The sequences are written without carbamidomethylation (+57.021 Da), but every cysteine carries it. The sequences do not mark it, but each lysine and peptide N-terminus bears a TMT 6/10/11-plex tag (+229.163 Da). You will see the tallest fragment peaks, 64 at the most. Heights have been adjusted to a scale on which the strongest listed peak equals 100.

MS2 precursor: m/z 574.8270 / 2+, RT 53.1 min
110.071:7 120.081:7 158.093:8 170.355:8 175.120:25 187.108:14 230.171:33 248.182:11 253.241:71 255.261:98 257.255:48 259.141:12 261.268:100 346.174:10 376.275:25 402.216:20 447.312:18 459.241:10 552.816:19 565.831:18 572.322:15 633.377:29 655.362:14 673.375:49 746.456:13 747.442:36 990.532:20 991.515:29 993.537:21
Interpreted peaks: 175.12: y1 +R, 747.44: y7, 402.22: b2 +GN(+0.98), 459.24: b3 +G, 572.32: b4 +L, 673.38: b5 +T, 158.09: y1-NH3, 259.14: y2-NH3, 346.17: y3-NH3, 655.36: b5-H2O, 565.83: precursor-H2O(2+), 230.17: cleaved tag
Assignment: GN(+0.98)GLTISTR, 0.99
Cleavages seen: 5 of 8; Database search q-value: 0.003; Protein match: Laminin subunit alpha-1 (Lama1, P19137); Organism: Mus musculus; Precursor neutral mass: 1147.639 Da

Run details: Source organism: Mus musculus. Conditions of this sample: material: small intestinal organoids. Digestion protease: trypsin. Instrument | Orbitrap Exploris 480.